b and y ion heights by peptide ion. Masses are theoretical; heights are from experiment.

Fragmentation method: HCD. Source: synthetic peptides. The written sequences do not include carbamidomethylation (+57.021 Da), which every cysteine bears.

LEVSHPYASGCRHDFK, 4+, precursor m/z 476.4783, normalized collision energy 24
mz:147.113; y:4.2; ann:y1
mz:243.134; y:24.2; ann:b2
mz:283.650; y:1.1; ann:b5(2+)
mz:294.181; y:26.7; ann:y2
mz:342.202; y:0.6; ann:b3
mz:413.708; y:0.6; ann:b7(2+)
mz:429.234; y:0.9; ann:b4
mz:446.540; y:19.8; ann:y11(3+)
mz:449.227; y:0.8; ann:b8(2+)
mz:492.226; y:10.8; ann:y12(3+)
mz:503.730; y:0.8; ann:y8(2+)
mz:521.237; y:11.9; ann:y13(3+)
mz:537.244; y:10.8; ann:b14(3+)
mz:539.248; y:2.9; ann:y9(2+)
mz:554.260; y:100.0; ann:y14(3+)
mz:566.293; y:3.1; ann:b5
mz:586.267; y:1.2; ann:b15(3+)
mz:597.274; y:65.3; ann:y15(3+)
mz:620.780; y:2.2; ann:y10(2+)
mz:669.306; y:31.9; ann:y11(2+)
mz:737.836; y:3.0; ann:y12(2+)
mz:781.352; y:3.9; ann:y13(2+)

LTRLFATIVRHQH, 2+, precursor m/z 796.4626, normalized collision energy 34
mz:156.077; y:100.0; ann:y1
mz:215.139; y:8.8; ann:b2
mz:284.135; y:8.7; ann:y2
mz:371.240; y:13.5; ann:b3
mz:421.194; y:18.5; ann:y3
mz:586.369; y:12.9; ann:b10(2+)
mz:654.899; y:30.7; ann:b11(2+)
mz:718.928; y:18.2; ann:b12(2+)
mz:890.495; y:8.1; ann:y7
mz:1108.601; y:14.7; ann:y9
mz:1221.685; y:18.0; ann:y10

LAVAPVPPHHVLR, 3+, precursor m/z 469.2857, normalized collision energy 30
mz:175.119; y:3.4; ann:y1
mz:185.128; y:20.2; ann:b2
mz:284.197; y:10.1; ann:b3
mz:331.198; y:12.3; ann:y5(2+)
mz:355.234; y:0.9; ann:b4
mz:379.725; y:8.4; ann:y6(2+)
mz:387.271; y:0.8; ann:y3
mz:428.251; y:100.0; ann:y7(2+)
mz:477.785; y:1.1; ann:y8(2+)
mz:524.330; y:2.9; ann:y4
mz:526.312; y:6.4; ann:y9(2+)
mz:561.830; y:8.9; ann:y10(2+)
mz:611.364; y:1.0; ann:y11(2+)
mz:646.883; y:0.7; ann:y12(2+)
mz:661.389; y:2.3; ann:y5
mz:758.442; y:7.9; ann:y6
mz:855.495; y:30.1; ann:y7
mz:954.563; y:0.9; ann:y8
mz:1051.616; y:3.0; ann:y9

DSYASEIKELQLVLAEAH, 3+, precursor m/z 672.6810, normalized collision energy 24
mz:156.077; y:26.0; ann:y1
mz:203.066; y:13.0; ann:b2
mz:227.114; y:14.9; ann:y2
mz:270.642; y:3.2; ann:y5(2+)
mz:320.177; y:6.9; ann:y6(2+)
mz:356.156; y:12.1; ann:y3
mz:366.130; y:25.8; ann:b3
mz:376.719; y:5.5; ann:y7(2+)
mz:427.194; y:46.3; ann:y4
mz:437.167; y:25.8; ann:b4
mz:440.748; y:4.3; ann:y8(2+)
mz:512.235; y:5.4; ann:b9(2+)
mz:524.199; y:4.4; ann:b5
mz:540.278; y:91.1; ann:y5
mz:568.777; y:7.1; ann:b10(2+)
mz:625.859; y:13.8; ann:y11(2+)
mz:632.806; y:43.1; ann:b11(2+)
mz:639.346; y:56.5; ann:y6
mz:653.241; y:5.1; ann:b6
mz:682.401; y:19.6; ann:y12(2+)
mz:689.348; y:49.0; ann:b12(2+)
mz:738.883; y:14.3; ann:b13(2+)
mz:746.922; y:17.9; ann:y13(2+)
mz:752.430; y:43.1; ann:y7
mz:766.325; y:8.3; ann:b7
mz:790.438; y:100.0; ann:y14(2+)
mz:795.425; y:2.5; ann:b14(2+)
mz:825.957; y:86.1; ann:y15(2+)
mz:880.489; y:13.3; ann:y8
mz:907.488; y:27.2; ann:y16(2+)
mz:993.573; y:1.9; ann:y9
mz:1023.463; y:16.3; ann:b9
mz:1122.615; y:3.0; ann:y10
mz:1136.547; y:11.7; ann:b10
mz:1264.606; y:14.6; ann:b11

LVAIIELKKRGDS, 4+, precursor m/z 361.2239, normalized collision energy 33
mz:106.050; y:4.0; ann:y1
mz:213.160; y:41.5; ann:b2
mz:221.077; y:0.8; ann:y2
mz:268.496; y:1.2; ann:y7(3+)
mz:284.197; y:36.6; ann:b3
mz:345.698; y:18.2; ann:y6(2+)
mz:397.281; y:4.0; ann:b4
mz:402.240; y:49.9; ann:y7(2+)
mz:434.199; y:16.8; ann:y4
mz:466.762; y:45.0; ann:y8(2+)
mz:523.304; y:100.0; ann:y9(2+)
mz:562.294; y:57.5; ann:y5
mz:579.846; y:28.5; ann:y10(2+)
mz:615.364; y:26.8; ann:y11(2+)
mz:690.389; y:48.0; ann:y6
mz:803.473; y:47.2; ann:y7
mz:932.516; y:38.2; ann:y8
mz:1045.600; y:11.0; ann:y9

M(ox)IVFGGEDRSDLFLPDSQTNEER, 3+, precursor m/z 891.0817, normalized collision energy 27
mz:175.119; y:2.7; ann:y1
mz:261.127; y:31.9; ann:b2
mz:304.162; y:5.3; ann:y2
mz:360.195; y:38.6; ann:b3
mz:507.264; y:4.6; ann:b4
mz:538.236; y:57.0; ann:y9(2+)
mz:547.247; y:2.5; ann:y4
mz:594.778; y:12.5; ann:y10(2+)
mz:612.272; y:19.9; ann:b11(2+)
mz:648.295; y:5.0; ann:y5
mz:668.814; y:26.4; ann:b12(2+)
mz:742.348; y:18.9; ann:b13(2+)
mz:776.353; y:4.6; ann:y6
mz:798.890; y:4.7; ann:b14(2+)
mz:863.385; y:20.8; ann:y7
mz:903.935; y:5.4; ann:y15(2+)
mz:961.448; y:2.1; ann:y16(2+)
mz:1054.480; y:7.2; ann:y18(2+)
mz:1075.465; y:100.0; ann:y9
mz:1082.991; y:30.4; ann:y19(2+)
mz:1156.525; y:61.8; ann:y20(2+)
mz:1188.549; y:9.6; ann:y10
mz:1206.059; y:51.2; ann:y21(2+)
mz:1262.601; y:2.5; ann:y22(2+)
mz:1335.618; y:3.6; ann:y11
mz:1336.620; y:12.0; ann:b12
mz:1483.689; y:8.4; ann:b13
mz:1596.773; y:11.2; ann:b14

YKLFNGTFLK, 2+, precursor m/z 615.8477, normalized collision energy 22
mz:147.113; y:12.0; ann:y1
mz:260.197; y:4.8; ann:y2
mz:292.166; y:76.4; ann:b2
mz:405.250; y:20.9; ann:b3
mz:407.265; y:2.4; ann:y3
mz:508.313; y:1.1; ann:y4
mz:534.316; y:26.8; ann:y9(2+)
mz:542.795; y:0.9; ann:b9(2+)
mz:552.318; y:5.4; ann:b4
mz:565.334; y:6.8; ann:y5
mz:666.361; y:2.7; ann:b5
mz:679.377; y:15.8; ann:y6
mz:723.382; y:0.7; ann:b6
mz:824.430; y:1.9; ann:b7
mz:826.446; y:35.8; ann:y7
mz:939.530; y:100.0; ann:y8
mz:971.499; y:4.1; ann:b8
mz:1067.625; y:0.9; ann:y9
mz:1084.583; y:9.5; ann:b9

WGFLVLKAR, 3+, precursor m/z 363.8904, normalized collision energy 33
mz:175.119; y:37.6; ann:y1
mz:187.629; y:2.0; ann:y3(2+)
mz:244.108; y:4.7; ann:b2
mz:244.171; y:7.0; ann:y4(2+)
mz:246.156; y:32.0; ann:y2
mz:293.705; y:7.4; ann:y5(2+)
mz:350.247; y:7.1; ann:y6(2+)
mz:374.251; y:69.7; ann:y3
mz:391.176; y:3.6; ann:b3
mz:423.782; y:1.6; ann:y7(2+)
mz:452.292; y:3.6; ann:y8(2+)
mz:487.335; y:100.0; ann:y4
mz:586.404; y:59.7; ann:y5
mz:699.488; y:27.2; ann:y6

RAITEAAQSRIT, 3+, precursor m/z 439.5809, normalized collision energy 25
mz:120.066; y:15.4; ann:y1
mz:221.642; y:0.9; ann:b4(2+)
mz:228.146; y:1.4; ann:b2
mz:233.150; y:3.6; ann:y2
mz:238.645; y:0.7; ann:y4(2+)
mz:286.164; y:8.7; ann:b5(2+)
mz:302.674; y:23.9; ann:y5(2+)
mz:321.682; y:42.6; ann:b6(2+)
mz:338.193; y:18.2; ann:y6(2+)
mz:341.230; y:13.7; ann:b3
mz:357.201; y:20.9; ann:b7(2+)
mz:373.711; y:4.9; ann:y7(2+)
mz:389.251; y:10.5; ann:y3
mz:421.230; y:1.4; ann:b8(2+)
mz:438.233; y:0.4; ann:y8(2+)
mz:442.277; y:15.8; ann:b4
mz:464.746; y:1.8; ann:b9(2+)
mz:476.283; y:93.3; ann:y4
mz:542.797; y:26.8; ann:b10(2+)
mz:571.320; y:96.0; ann:b5
mz:580.817; y:0.3; ann:y11(2+)
mz:599.339; y:18.2; ann:b11(2+)
mz:604.341; y:100.0; ann:y5
mz:642.357; y:97.7; ann:b6
mz:675.378; y:31.2; ann:y6
mz:713.394; y:22.2; ann:b7
mz:746.416; y:9.1; ann:y7
mz:841.453; y:0.8; ann:b8
mz:875.458; y:0.9; ann:y8

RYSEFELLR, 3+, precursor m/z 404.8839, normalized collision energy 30
mz:175.119; y:54.2; ann:y1
mz:288.203; y:42.0; ann:y2
mz:320.172; y:16.0; ann:b2
mz:401.287; y:83.1; ann:y3
mz:407.204; y:32.7; ann:b3
mz:530.330; y:67.0; ann:y4
mz:536.246; y:100.0; ann:b4
mz:677.398; y:16.3; ann:y5
mz:683.315; y:26.6; ann:b5
mz:812.357; y:12.8; ann:b6

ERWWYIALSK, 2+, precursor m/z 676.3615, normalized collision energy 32
mz:147.113; y:37.3; ann:y1
mz:234.145; y:100.0; ann:y2
mz:286.151; y:7.4; ann:b2
mz:347.229; y:28.8; ann:y3
mz:411.190; y:9.8; ann:b5(2+)
mz:418.266; y:26.8; ann:y4
mz:467.732; y:9.0; ann:b6(2+)
mz:472.230; y:3.0; ann:b3
mz:503.251; y:12.9; ann:b7(2+)
mz:531.350; y:7.4; ann:y5
mz:559.793; y:1.5; ann:b8(2+)
mz:603.309; y:2.4; ann:b9(2+)
mz:611.840; y:17.2; ann:y9(2+)
mz:658.310; y:12.5; ann:b4
mz:694.413; y:7.4; ann:y6
mz:821.373; y:43.5; ann:b5
mz:880.493; y:2.8; ann:y7
mz:934.457; y:40.3; ann:b6
mz:1005.494; y:92.8; ann:b7
mz:1066.572; y:7.0; ann:y8
mz:1118.578; y:53.3; ann:b8
mz:1205.610; y:22.4; ann:b9